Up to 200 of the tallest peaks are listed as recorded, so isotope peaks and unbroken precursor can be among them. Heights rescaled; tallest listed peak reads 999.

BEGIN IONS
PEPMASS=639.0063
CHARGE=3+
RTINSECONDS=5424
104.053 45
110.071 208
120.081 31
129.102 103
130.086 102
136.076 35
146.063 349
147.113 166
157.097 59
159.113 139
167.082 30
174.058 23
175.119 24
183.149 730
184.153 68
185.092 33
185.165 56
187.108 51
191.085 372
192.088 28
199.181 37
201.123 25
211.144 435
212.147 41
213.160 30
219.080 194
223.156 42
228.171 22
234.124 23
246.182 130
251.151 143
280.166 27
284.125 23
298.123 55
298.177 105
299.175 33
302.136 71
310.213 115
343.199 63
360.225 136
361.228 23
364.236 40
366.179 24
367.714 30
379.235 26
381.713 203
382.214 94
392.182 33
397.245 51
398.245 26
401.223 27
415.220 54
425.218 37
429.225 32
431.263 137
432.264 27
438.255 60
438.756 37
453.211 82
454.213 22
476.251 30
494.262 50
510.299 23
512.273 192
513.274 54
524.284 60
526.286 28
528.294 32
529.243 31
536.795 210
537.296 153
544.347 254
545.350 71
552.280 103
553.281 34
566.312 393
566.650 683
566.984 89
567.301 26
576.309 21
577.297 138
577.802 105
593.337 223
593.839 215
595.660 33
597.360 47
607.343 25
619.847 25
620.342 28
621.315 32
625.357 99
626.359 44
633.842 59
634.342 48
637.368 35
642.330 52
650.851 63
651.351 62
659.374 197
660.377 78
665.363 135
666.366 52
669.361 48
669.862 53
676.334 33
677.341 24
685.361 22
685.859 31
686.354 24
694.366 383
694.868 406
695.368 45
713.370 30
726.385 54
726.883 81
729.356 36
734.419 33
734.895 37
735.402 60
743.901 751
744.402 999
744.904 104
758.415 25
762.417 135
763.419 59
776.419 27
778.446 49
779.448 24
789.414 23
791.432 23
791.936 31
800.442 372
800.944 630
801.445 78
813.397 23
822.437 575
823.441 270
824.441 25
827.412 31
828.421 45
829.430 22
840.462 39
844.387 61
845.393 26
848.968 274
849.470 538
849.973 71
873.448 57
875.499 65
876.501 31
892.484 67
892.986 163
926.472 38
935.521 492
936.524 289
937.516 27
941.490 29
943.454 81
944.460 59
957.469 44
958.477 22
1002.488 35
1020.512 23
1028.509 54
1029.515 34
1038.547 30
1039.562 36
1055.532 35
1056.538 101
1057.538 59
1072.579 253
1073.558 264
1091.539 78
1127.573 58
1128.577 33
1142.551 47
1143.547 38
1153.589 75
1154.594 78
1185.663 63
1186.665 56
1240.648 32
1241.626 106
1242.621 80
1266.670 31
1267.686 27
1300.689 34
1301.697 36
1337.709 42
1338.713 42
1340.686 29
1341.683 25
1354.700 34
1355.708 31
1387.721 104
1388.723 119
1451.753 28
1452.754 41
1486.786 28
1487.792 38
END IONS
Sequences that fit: {"MSPLVSDLHLYDIANVK": 0.99}
Monoisotopic mass: 1913.9921 Da; Precursor mass error: +2.6 ppm; Matched intensity: 64%; Bonds covered: 16 of 16
Identified fragments:
147.113: y1
246.182: y2
360.225: y3
431.263: y4
544.347: y5
659.374: y6
822.437: y7
935.521: y8
1072.579: y9
536.795: y9^2+
1185.663: y10
593.337: y10^2+
1300.689: y11
650.851: y11^2+
1387.721: y12
694.366: y12^2+
1486.786: y13
743.901: y13^2+
800.442: y14^2+
848.968: y15^2+
566.312: y15^3+
892.484: y16^2+
219.080: b2
129.102: y1-H2O
130.086: y1-NH3
228.171: y2-H2O
343.199: y3-NH3
642.330: y11-NH3^2+
685.361: y12-H2O^2+
685.859: y12-NH3^2+
734.895: y13-H2O^2+
791.432: y14-H2O^2+
791.936: y14-NH3^2+
840.462: y15-NH3^2+
298.123: b3-H2O
191.085: a2
280.166: int SPL-H2O
284.125: int VSD-H2O
298.177: int SPL
302.136: int VSD
310.213: int PLV
364.236: int LHL
366.179: int DLH
392.182: int LYD
397.245: int SPLV
415.220: int LVSD
453.211: int SDLH
512.273: int PLVSD
529.243: int HLYD
625.357: int PLVSDL
104.053: Imm-M
110.071: Imm-H
136.076: Imm-Y
192.088: a2 iso1
361.228: y3 iso1
398.245: int SPLV iso1
432.264: y4 iso1
454.213: int SDLH iso1
513.274: int PLVSD iso1
537.296: y9^2+ iso1
545.350: y5 iso1
566.650: y15^3+ iso1
566.984: y15^3+ iso2
593.839: y10^2+ iso1
626.359: int PLVSDL iso1
651.351: y11^2+ iso1
660.377: y6 iso1
694.868: y12^2+ iso1
695.368: y12^2+ iso2
735.402: y13-H2O^2+ iso1
744.402: y13^2+ iso1
744.904: y13^2+ iso2
800.944: y14^2+ iso1
801.445: y14^2+ iso2
823.441: y7 iso1
824.441: y7 iso2
849.470: y15^2+ iso1
849.973: y15^2+ iso2
936.524: y8 iso1
1186.665: y10 iso1
1301.697: y11 iso1
1388.723: y12 iso1
1487.792: y13 iso1

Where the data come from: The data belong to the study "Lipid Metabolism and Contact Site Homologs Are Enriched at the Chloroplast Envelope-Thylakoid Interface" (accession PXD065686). Organism(s): Lathyrus oleraceus. Conditions of this sample: material: chloroplast membrane fraction; extract: sucrose gradient membrane fraction, in-gel tryptic digest. Proteolysis: trypsin. Measured on Orbitrap Eclipse.